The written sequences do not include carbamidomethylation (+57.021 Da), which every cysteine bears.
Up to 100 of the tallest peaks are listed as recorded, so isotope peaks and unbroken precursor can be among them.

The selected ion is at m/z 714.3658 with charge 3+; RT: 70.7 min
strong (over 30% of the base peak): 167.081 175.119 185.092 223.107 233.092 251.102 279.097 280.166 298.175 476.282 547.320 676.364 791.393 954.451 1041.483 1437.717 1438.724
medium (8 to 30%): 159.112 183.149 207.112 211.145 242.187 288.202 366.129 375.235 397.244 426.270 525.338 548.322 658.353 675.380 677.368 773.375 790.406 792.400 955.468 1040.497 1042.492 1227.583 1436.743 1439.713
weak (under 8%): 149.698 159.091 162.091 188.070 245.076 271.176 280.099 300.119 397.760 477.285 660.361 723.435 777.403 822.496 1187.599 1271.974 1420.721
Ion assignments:
m/z 167.081: internal PS-H2O
m/z 175.119: y1
m/z 183.149: internal PL-CO
m/z 185.092: internal PS
m/z 211.145: internal PL
m/z 242.187: internal LK
m/z 245.076: internal DQ(+0.98)
m/z 251.102: a2
m/z 271.176: y2-NH3
m/z 279.097: b2
m/z 280.099: b2 iso1
m/z 280.166: internal PSL-H2O
m/z 288.202: y2
m/z 298.175: internal PSL
m/z 300.119: internal DPS
m/z 366.129: internal SYD
m/z 375.235: y3
m/z 397.244: internal PLSV
m/z 426.270: internal PSLK
m/z 476.282: y4
m/z 477.285: y4 iso1
m/z 547.320: y5
m/z 548.322: y5 iso1
m/z 658.353: y6-H2O
m/z 676.364: y6
m/z 677.368: y6 iso1
m/z 773.375: y7-H2O
m/z 791.393: y7
m/z 792.400: y7 iso1
m/z 954.451: y8
m/z 1041.483: y9
m/z 1042.492: y9 iso1
m/z 1227.583: y11
m/z 1437.717: y13
m/z 1438.724: y13 iso1
Ranked matches:
#1 YDPSLKPLSVSYDQ(+0.98)ATSLR [probable]
Modified residues: deamidation on Q14; Chemical formula: C95H149N23O33; Calculated mass: 2140.0688 Da; Precursor mass error: +3.2 ppm; Protein's organism: Homo sapiens; Observed mass: 2140.076 Da; Stretches of unproven order: Y1-D2, P3-K6, P7-L8, S9-V10

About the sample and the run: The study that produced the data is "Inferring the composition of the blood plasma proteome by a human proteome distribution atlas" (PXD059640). The sample analysed here came from Homo sapiens. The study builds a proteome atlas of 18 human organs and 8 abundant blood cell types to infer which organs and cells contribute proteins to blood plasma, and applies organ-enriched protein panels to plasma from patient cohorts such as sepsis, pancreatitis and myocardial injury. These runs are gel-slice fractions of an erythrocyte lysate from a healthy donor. The digest was prepared with trypsin. Instrument used: Q Exactive. Fragmentation used: HCD.